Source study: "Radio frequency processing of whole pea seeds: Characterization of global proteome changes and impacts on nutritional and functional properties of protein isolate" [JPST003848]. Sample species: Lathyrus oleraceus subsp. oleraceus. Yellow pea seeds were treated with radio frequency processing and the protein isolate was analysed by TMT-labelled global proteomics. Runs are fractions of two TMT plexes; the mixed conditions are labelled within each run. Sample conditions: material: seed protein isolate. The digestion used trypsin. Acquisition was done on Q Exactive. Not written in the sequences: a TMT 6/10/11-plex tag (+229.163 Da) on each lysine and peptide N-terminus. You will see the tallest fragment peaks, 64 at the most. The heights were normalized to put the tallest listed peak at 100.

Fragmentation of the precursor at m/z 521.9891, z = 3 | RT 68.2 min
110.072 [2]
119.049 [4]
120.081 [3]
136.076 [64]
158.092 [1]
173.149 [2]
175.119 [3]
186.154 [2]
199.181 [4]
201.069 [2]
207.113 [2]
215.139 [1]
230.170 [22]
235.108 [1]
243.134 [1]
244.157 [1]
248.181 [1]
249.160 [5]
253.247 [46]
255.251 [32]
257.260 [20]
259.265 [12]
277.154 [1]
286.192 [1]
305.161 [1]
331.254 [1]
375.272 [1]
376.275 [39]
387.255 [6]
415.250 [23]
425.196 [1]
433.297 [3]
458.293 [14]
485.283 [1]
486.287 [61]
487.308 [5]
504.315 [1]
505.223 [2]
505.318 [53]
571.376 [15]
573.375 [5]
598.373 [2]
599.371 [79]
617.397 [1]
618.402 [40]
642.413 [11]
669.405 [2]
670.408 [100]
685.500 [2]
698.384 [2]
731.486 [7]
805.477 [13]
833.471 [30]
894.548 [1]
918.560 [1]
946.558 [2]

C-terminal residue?
Lysine, i.e. K.

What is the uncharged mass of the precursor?
That works out to 1562.945 Da: (m/z − 1.00728) × 3.

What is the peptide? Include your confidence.
GQALAYLLEK
Reliability: very strong, 99%
Lower-ranked matches: none in contention

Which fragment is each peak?
- b5, 670.41
- b4, 599.37
- immonium Y, 136.08
- b3, 486.29
- y2, 505.32
- y3, 618.40
- y1, 376.28
- b6, 833.47
- b2, 415.25
- tag ion, 230.17
- a4, 571.38
- a3, 458.29
- a6, 805.48
- a5, 642.41
- y4, 731.49
- a2, 387.26
- y2-H2O, 487.31
- internal-YL-CO, 249.16
- internal-AY-CO, 207.11
- b7, 946.56
- internal-LE-CO, 215.14
- internal-YL, 277.15
- internal-AY, 235.11
- a7, 918.56
- y2-H2O++, 244.16
- internal-LE, 243.13
- y5, 894.55

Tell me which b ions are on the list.
b2, b3, b4, b5, b6 and b7.

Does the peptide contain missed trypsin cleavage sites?
No.